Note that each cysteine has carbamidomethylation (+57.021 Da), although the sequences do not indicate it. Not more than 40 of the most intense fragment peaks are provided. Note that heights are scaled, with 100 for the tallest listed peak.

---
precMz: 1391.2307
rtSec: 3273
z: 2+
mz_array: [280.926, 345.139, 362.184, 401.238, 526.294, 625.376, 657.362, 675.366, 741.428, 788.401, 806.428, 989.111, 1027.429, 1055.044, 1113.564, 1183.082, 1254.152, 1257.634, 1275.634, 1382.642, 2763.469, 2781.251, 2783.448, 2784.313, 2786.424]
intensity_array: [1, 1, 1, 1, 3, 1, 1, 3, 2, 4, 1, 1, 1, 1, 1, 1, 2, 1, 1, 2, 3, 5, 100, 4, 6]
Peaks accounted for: 526.294 [y4], 741.428 [y6], 675.366 [b6], 1183.082 [y20-H2O^2+], 657.362 [b6-H2O], 788.401 [b7-H2O], 1113.564 [b10-NH3]
Rank 1: VTVVEFMPNIVPVEDEEISKHLEK [0.60]
Measured neutral mass: 2780.447 Da

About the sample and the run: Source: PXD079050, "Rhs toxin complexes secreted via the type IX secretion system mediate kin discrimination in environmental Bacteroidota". The biological material was derived from Chryseobacterium nematophagum. Sample details: material: culture supernatant (secreted proteins); time: overnight culture; extract: TCA precipitation. Enzymatic digestion was performed using trypsin. Instrument of acquisition: timsTOF HT.